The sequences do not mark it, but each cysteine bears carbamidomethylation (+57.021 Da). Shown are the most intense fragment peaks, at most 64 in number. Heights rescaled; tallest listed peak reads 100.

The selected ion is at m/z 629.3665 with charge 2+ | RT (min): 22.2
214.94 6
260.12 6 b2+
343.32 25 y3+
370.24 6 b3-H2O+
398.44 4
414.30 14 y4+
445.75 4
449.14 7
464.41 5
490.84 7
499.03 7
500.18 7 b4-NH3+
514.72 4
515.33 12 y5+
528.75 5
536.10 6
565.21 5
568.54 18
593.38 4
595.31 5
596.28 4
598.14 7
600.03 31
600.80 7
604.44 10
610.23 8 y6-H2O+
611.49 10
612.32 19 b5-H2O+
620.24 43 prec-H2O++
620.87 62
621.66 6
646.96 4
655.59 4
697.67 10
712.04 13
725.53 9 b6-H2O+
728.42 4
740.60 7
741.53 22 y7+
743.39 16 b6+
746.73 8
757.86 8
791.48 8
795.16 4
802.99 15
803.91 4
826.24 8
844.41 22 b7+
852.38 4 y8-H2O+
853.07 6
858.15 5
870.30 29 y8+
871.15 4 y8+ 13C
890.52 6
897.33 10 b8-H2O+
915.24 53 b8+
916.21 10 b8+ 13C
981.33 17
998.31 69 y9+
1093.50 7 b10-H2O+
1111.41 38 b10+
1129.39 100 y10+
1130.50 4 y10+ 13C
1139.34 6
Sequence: KMQEILTAPVK
Probability correct: 99%
PTMs: none
Monoisotopic mass: 1256.7162 Da
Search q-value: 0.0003
Protein: Phenylalanine--tRNA ligase beta subunit (pheT, B2UP38)
Neutral mass: 1256.718 Da
Order taken from the database: P9-V10

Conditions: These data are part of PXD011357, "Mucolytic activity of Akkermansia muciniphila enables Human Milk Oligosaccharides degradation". The sample material stems from Akkermansia muciniphila ATCC BAA-835. Conditions of this sample: strain: Muc T (ATCC BAA-835); material: cells; genotype: wild type; medium: basal medium with 0.5% purified mucin; time: 15 h. Protease: trypsin. The instrument was LTQ Orbitrap, and the fragmentation method was CID. Fragment masses are of low resolution, good to about 0.5 m/z.